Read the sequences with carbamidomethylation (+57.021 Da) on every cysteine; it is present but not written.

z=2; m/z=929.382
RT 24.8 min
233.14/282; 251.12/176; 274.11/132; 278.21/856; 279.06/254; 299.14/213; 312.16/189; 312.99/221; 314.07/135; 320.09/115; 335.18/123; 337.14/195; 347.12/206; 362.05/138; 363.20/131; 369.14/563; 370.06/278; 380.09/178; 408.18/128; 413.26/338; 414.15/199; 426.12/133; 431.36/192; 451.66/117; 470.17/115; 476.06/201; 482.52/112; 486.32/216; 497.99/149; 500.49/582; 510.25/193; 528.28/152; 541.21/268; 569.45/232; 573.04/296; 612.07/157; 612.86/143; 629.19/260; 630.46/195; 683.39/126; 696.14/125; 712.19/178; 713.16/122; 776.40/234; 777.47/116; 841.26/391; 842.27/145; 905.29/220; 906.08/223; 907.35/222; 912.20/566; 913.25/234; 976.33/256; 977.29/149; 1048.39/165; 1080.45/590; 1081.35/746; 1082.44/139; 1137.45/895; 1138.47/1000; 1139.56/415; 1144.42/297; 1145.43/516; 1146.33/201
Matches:
1) GGYYSEGPAAEM[Oxidation]EMGHR [secure, 98%]
Mods: oxidation on M12; Chemical formula: C77H112N22O28S2; Intensity explained: 20%; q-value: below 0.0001; Protein match: FMN-dependent NADH:quinone oxidoreductase 2 (azoR2, O32224); Position in protein: 148-164; Neutral mass: 1856.749 Da
Fragment ions:
233.14/282 n/a; 251.12/176 n/a; 274.11/132 n/a; 278.21/856 b3; 279.06/254 n/a; 299.14/213 n/a; 312.16/189 y2; 312.99/221 n/a; 314.07/135 n/a; 320.09/115 n/a; 335.18/123 n/a; 337.14/195 n/a; 347.12/206 n/a; 362.05/138 n/a; 363.20/131 n/a; 369.14/563 y3; 370.06/278 n/a; 380.09/178 n/a; 408.18/128 n/a; 413.26/338 n/a; 414.15/199 n/a; 426.12/133 n/a; 431.36/192 n/a; 451.66/117 n/a; 470.17/115 n/a; 476.06/201 n/a; 482.52/112 n/a; 486.32/216 n/a; 497.99/149 n/a; 500.49/582 n/a; 510.25/193 n/a; 528.28/152 b5; 541.21/268 n/a; 569.45/232 n/a; 573.04/296 n/a; 612.07/157 n/a; 612.86/143 n/a; 629.19/260 y5; 630.46/195 n/a; 683.39/126 n/a; 696.14/125 b7-H2O; 712.19/178 n/a; 713.16/122 n/a; 776.40/234 y6; 777.47/116 y6 isotope; 841.26/391 n/a; 842.27/145 n/a; 905.29/220 y7; 906.08/223 n/a; 907.35/222 n/a; 912.20/566 n/a; 913.25/234 n/a; 976.33/256 y8; 977.29/149 y8 isotope; 1048.39/165 n/a; 1080.45/590 n/a; 1081.35/746 n/a; 1082.44/139 n/a; 1137.45/895 n/a; 1138.47/1000 n/a; 1139.56/415 n/a; 1144.42/297 y10; 1145.43/516 n/a; 1146.33/201 n/a

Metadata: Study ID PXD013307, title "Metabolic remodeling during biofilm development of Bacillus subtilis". The sample originates from Bacillus subtilis subsp. subtilis NCIB 3610 = ATCC 6051 = DSM 10. Recorded for this sample: strain: NCIB 3610; material: pellicle biofilm cells; time: 28 h. Protein digestion was performed with trypsin. Fragmented by HCD. Fragment m/z values are accurate only to about 0.5.